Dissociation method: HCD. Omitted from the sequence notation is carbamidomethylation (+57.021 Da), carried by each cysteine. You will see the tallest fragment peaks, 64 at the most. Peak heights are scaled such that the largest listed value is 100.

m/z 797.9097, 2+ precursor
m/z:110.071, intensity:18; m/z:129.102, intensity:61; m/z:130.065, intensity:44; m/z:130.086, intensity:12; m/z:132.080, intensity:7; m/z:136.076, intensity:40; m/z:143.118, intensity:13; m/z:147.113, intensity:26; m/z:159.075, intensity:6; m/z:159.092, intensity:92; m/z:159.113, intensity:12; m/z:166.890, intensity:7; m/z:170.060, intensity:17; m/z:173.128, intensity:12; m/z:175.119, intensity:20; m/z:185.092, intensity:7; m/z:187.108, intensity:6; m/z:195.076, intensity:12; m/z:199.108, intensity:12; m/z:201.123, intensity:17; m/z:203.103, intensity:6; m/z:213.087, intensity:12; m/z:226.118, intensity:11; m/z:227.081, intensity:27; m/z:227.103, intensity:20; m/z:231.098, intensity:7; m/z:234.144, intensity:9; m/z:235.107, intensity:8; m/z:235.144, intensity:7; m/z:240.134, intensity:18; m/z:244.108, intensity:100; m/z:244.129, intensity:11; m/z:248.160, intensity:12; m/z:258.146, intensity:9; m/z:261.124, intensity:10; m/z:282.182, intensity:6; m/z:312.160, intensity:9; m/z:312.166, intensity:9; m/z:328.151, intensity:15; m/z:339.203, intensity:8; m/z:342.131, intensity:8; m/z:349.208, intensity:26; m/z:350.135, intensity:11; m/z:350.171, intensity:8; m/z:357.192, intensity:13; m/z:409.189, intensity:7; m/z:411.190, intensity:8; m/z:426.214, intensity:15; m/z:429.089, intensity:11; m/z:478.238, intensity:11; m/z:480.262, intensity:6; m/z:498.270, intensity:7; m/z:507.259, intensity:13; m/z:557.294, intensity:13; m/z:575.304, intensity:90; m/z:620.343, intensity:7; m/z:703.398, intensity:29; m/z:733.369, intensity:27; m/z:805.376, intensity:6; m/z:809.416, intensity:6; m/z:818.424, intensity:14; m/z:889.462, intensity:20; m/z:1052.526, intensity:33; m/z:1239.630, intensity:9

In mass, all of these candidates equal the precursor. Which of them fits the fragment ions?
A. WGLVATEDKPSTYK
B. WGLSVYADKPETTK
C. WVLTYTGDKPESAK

Candidate B. Match counts for b and y ions: 3 for A, 10 for B and 1 for C.

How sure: 0.99
Interpreted peaks: y1-H2O (129.102), y1-NH3 (130.086), imm Y (136.076), y1 (147.113), imm W (159.092), internal SV-CO (159.113), internal LS-CO (173.128), internal TT-H2O (185.092), internal SV (187.108), internal PE-CO (199.108), internal LS (201.123), internal TT (203.103), internal ET-H2O (213.087), internal PE (227.103), internal ET (231.098), internal YA (235.107), internal GLS-H2O (240.134), b2 (244.108), internal DK (244.129), y2 (248.160), internal GLS (258.146), internal PET (328.151), y3 (349.208), internal YAD (350.135), internal SVY (350.171), b3 (357.192), b4-H2O (426.214), y5-H2O (557.294), y5 (575.304), y6 (703.398), y7 (818.424), y8 (889.462), y9 (1052.526)